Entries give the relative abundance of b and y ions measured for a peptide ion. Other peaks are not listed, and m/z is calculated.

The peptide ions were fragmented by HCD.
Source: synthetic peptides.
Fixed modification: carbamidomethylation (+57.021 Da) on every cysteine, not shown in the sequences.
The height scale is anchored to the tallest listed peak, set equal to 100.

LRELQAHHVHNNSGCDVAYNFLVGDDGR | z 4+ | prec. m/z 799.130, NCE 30
175.119   4.35 <y1>;
232.140   35.72 <y2>;
347.167   24.83 <y3>;
399.235   1.37 <b3>;
424.741   2.18 <b7^2>;
462.194   8.78 <y4>;
483.920   3.30 <b12^3>;
493.270   7.47 <b8^2>;
512.319   1.52 <b4>;
512.931   2.40 <b13^3>;
519.216   62.45 <y5>;
531.938   2.72 <b14^3>;
542.804   5.32 <b9^2>;
585.281   3.96 <b15^3>;
611.334   6.38 <b10^2>;
618.284   80.81 <y6>;
623.624   100.00 <b16^3>;
640.378   2.82 <b5>;
656.647   17.98 <b17^3>;
668.355   7.64 <b11^2>;
680.326   16.77 <b18^3>;
711.415   5.44 <b6>;
725.377   8.94 <b12^2>;
731.368   45.41 <y7>;
734.680   1.61 <b19^3>;
768.893   4.79 <b13^2>;
772.694   6.46 <b20^3>;
797.403   5.99 <b14^2>;
821.717   11.97 <b21^3>;
848.474   10.54 <b7>;
877.419   3.14 <b15^2>;
878.437   25.59 <y8>;
892.435   3.45 <b23^3>;
934.932   70.12 <b16^2>;
975.443   6.88 <y26^3>;
984.466   20.78 <b17^2>;
992.480   27.66 <y9>;
1019.985   38.38 <b18^2>;
1084.601   11.90 <b9>;
1101.516   7.74 <b19^2>;
1155.543   12.88 <y10>;
1158.538   18.91 <b20^2>;
1221.660   3.73 <b10>;
1226.580   8.69 <y11>;
1232.072   4.70 <b21^2>;
1288.614   1.60 <b22^2>

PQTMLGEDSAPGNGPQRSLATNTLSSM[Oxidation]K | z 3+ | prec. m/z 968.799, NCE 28
147.113   8.67 <y1>;
226.119   100.00 <b2>;
294.148   13.04 <y2>;
327.166   72.12 <b3>;
381.180   14.04 <y3>;
458.207   34.06 <b4>;
468.212   21.88 <y4>;
571.291   14.86 <b5>;
581.296   4.94 <y5>;
682.344   5.93 <y6>;
775.404   6.00 <y14^2>;
796.387   6.25 <y7>;
860.936   3.45 <y16^2>;
872.382   7.64 <b8>;
889.447   4.23 <y17^2>;
897.435   13.27 <y8>;
937.973   43.02 <y18^2>;
968.963   62.60 <b19^2>;
973.492   12.23 <y19^2>;
1004.481   3.28 <b20^2>;
1017.008   19.47 <y20^2>;
1074.521   15.41 <y21^2>;
1162.550   3.54 <b23^2>;
1167.553   41.63 <y23^2>;
1224.095   21.40 <y24^2>;
1289.615   12.81 <y25^2>;
1340.139   19.71 <y26^2>;
1549.800   2.71 <y14>

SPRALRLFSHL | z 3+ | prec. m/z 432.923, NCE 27
132.102   20.17 <y1>;
269.161   3.27 <y2>;
341.211   4.74 <b6^2>;
356.193   1.43 <y3>;
471.288   5.98 <b8^2>;
478.787   0.78 <y8^2>;
503.261   1.47 <y4>;
514.804   54.15 <b9^2>;
583.333   100.00 <b10^2>;
616.345   2.01 <y5>

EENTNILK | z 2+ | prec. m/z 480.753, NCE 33
147.113   100.00 <y1>;
259.092   9.66 <b2>;
260.197   74.66 <y2>;
373.281   23.94 <y3>;
487.324   35.16 <y4>;
588.372   43.48 <y5>;
702.414   72.31 <y6>;
831.457   15.94 <y7>

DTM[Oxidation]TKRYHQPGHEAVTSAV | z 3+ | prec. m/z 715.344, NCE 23
118.086   20.98 <y1>;
189.123   34.04 <y2>;
276.155   19.69 <y3>;
377.203   24.49 <y4>;
525.245   9.53 <b8^2>;
589.275   33.04 <b9^2>;
734.841   11.94 <b12^2>;
799.362   14.29 <b13^2>;
834.881   31.50 <b14^2>;
884.415   100.00 <b15^2>;
934.939   49.50 <b16^2>;
964.476   7.05 <y17^2>;
967.484   8.77 <y10>;
978.455   43.80 <b17^2>;
1013.974   65.40 <b18^2>

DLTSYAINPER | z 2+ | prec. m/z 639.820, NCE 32
175.119   16.35 <y1>;
229.118   57.47 <b2>;
304.162   1.65 <y2>;
314.674   0.80 <y5^2>;
330.166   16.36 <b3>;
401.214   40.87 <y3>;
431.725   3.21 <y7^2>;
515.257   60.01 <y4>;
580.261   1.59 <b5>;
628.341   66.60 <y5>;
651.298   4.45 <b6>;
699.378   100.00 <y6>;
862.442   66.16 <y7>;
949.474   69.04 <y8>;
1050.521   44.92 <y9>